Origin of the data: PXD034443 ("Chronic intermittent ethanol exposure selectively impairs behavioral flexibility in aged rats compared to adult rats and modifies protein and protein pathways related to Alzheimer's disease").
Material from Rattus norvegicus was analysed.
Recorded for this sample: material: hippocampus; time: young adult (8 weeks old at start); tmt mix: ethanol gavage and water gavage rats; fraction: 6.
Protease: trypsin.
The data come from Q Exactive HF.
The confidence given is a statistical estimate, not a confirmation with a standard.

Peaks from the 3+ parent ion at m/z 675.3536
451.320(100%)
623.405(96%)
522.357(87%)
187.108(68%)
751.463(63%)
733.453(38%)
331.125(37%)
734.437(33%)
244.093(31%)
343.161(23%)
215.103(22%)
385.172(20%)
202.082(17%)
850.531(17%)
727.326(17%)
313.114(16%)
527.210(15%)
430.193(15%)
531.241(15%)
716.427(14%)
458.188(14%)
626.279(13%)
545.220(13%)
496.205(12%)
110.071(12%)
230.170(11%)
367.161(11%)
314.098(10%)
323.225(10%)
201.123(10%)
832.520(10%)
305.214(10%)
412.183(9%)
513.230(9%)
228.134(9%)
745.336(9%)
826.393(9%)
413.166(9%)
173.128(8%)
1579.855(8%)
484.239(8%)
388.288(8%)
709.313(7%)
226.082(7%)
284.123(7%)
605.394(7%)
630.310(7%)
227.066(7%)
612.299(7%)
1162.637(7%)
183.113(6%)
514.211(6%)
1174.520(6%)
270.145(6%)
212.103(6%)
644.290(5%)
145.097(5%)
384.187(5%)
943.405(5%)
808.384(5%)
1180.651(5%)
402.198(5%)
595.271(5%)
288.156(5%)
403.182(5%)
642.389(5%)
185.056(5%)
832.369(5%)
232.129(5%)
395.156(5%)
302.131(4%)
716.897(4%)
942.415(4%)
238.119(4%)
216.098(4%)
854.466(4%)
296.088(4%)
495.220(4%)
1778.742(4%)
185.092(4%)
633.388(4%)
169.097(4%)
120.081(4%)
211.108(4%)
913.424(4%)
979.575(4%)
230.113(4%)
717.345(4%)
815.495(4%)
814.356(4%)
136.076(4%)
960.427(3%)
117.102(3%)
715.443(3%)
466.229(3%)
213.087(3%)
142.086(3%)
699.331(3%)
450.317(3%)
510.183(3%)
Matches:
1) DVQDSVTVSNEVQTAK[TMTpro] [0.99]
Monoisotopic mass: 2023.0394 Da; Precursor error: -0.2 ppm; Bond coverage: 13 of 15; Measured neutral mass: 2023.039 Da; Order not fixed by the main ion series: D1-V2, S9-N10
Assignments: 173.128 is internal-VT-CO; 183.113 is internal-VT-H2O; 187.108 is a2; 201.123 is internal-VT; 202.082 is internal-SN; 212.103 is internal-QT-H2O; 215.103 is b2; 216.098 is internal-QD-CO; 228.134 is internal-VQ; 230.113 is internal-QT; 244.093 is internal-QD; 270.145 is internal-SVT-H2O; 288.156 is internal-SVT; 305.214 is intact tag; 313.114 is internal-QDS-H2O; 331.125 is internal-QDS; 343.161 is b3; 402.198 is internal-TVSN; 403.182 is internal-DSVT; 430.193 is a4; 451.320 is y1; 458.188 is b4; 522.357 is y2; 527.210 is b5-H2O; 545.220 is b5; 605.394 is y3-H2O; 623.405 is y3; 626.279 is b6-H2O; 644.290 is b6; 717.345 is a7; 727.326 is b7-H2O; 733.453 is y4-H2O; 734.437 is y4-NH3; 745.336 is b7; 751.463 is y4; 826.393 is b8-H2O; 832.520 is y5-H2O; 850.531 is y5; 913.424 is b9-H2O; 979.575 is y6; 1162.637 is y8-H2O; 1174.520 is b11; 1180.651 is y8